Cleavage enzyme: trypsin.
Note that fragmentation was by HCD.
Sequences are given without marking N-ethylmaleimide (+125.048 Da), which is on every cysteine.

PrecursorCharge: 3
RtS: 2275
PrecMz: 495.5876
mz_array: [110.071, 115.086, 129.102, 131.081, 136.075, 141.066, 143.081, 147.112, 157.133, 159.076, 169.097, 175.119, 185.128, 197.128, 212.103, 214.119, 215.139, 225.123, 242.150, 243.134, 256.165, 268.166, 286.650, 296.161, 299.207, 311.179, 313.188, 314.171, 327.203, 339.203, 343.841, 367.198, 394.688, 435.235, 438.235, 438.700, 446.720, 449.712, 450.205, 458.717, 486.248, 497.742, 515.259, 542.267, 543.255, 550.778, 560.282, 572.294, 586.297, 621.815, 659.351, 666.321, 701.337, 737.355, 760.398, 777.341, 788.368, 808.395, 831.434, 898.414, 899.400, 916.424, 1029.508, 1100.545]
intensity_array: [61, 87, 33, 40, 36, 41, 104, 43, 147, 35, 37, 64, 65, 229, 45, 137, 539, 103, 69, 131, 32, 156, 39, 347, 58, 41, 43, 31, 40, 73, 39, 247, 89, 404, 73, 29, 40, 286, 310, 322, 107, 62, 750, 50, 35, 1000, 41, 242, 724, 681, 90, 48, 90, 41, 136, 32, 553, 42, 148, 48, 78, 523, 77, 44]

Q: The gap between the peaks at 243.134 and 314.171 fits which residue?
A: Gap: 71.037 | Match: alanine (A) | Residue mass: 71.037

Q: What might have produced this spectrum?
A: ELAAAIQSEHPYR
Estimated confidence: almost certain, 99%

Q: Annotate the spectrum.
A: y1 (175.119), y3 (435.235), y4 (572.294), y4^2 (286.650), y5 (701.337), y6 (788.368), y6^2 (394.688), y7 (916.424), y7^2 (458.717), y8 (1029.508), y8^2 (515.259), y9 (1100.545), y9^2 (550.778), y10^2 (586.297), y11^2 (621.815), b2 (243.134), b3 (314.171), y7-18 (898.414), y7-17 (899.400), y7-18^2 (449.712), y7-17^2 (450.205), y9-17^2 (542.267), b2-18 (225.123), b3-18 (296.161), b4-18 (367.198), b5-18 (438.235), a2 (215.139), internal AA-28 (115.086), internal AA (143.081), internal LA-28 (157.133), internal LA (185.128), internal AAA (214.119), internal IQ (242.150), internal LAA (256.165), internal AIQ (313.188), internal LAAA (327.203), Imm-H (110.071), Imm-Y (136.075)

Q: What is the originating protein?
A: DNA repair protein RAD14 (Rt10032_c07g3259, A0A511KFV5, Rhodotorula toruloides), residues 220 to 232 (not unique: other genes encoding it, 3).